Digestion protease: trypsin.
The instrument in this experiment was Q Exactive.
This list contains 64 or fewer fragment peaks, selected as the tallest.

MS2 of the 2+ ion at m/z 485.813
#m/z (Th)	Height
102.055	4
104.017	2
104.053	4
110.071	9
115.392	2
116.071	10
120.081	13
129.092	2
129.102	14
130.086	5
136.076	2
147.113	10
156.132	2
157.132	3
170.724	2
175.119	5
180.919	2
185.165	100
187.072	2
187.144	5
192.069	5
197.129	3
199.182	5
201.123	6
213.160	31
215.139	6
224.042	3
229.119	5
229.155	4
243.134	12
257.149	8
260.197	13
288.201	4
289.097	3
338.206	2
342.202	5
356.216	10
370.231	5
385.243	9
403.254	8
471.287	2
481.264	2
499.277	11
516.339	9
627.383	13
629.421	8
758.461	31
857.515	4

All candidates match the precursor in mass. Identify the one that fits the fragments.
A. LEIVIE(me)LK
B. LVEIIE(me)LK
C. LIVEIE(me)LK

The answer is B. Totals of matched b and y ions: 6 for A, 8 for B and 4 for C.

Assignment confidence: 0.90
Annotated peaks: [(147.11, "y1"), (260.20, "y2"), (403.25, "y3"), (516.34, "y4"), (629.42, "y5"), (758.46, "y6"), (213.16, "b2"), (342.20, "b3"), (129.10, "y1-H2O"), (130.09, "y1-NH3"), (385.24, "y3-H2O"), (185.17, "a2"), (201.12, "internal VE-CO"), (215.14, "internal EI-CO"), (229.12, "internal VE"), (229.16, "internal IE(me)-CO"), (243.13, "internal EI"), (257.15, "internal IE(me)"), (338.21, "internal EII-H2O"), (356.22, "internal EII"), (370.23, "internal IIE(me)"), (499.28, "internal EIIE(me)"), (102.06, "E immonium")]